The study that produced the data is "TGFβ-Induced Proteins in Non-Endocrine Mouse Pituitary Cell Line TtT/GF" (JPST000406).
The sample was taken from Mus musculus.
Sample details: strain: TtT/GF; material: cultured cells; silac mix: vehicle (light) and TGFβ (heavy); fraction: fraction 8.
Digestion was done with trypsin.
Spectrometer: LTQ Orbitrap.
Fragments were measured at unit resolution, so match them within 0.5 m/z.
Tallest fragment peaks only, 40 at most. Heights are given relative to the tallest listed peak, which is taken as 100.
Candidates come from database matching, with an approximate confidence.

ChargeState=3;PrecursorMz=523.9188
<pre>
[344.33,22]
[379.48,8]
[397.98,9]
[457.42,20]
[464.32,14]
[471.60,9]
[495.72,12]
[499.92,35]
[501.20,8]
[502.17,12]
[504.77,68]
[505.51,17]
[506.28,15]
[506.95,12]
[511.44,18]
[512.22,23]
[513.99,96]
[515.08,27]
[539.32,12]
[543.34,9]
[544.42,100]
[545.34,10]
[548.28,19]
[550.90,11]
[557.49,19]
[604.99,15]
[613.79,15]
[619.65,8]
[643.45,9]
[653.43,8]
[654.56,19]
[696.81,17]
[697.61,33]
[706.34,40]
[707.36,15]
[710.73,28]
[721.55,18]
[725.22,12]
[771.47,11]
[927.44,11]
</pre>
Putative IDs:
#1 GTWDHGASDVSLYR[Label:13C(6)] (prob. 99%)
Precursor mass error: +2.0 ppm
Bonds covered: 5 of 13
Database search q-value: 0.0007
Precursor neutral mass: 1568.735 Da
Order not shown by the fragments: G1-T2, W3-D9, Y13-R14
Peak labels:
344.33  y2
397.98  b8-H2O++
457.42  y3
464.32  b9++
471.60  y12+++
504.77  b10-H2O++
513.99  b10++
544.42  y4
545.34  y4 isotope
557.49  b11++
613.79  b12++ or y11++
643.45  y5
697.61  y12-H2O++
706.34  y12++
927.44  b9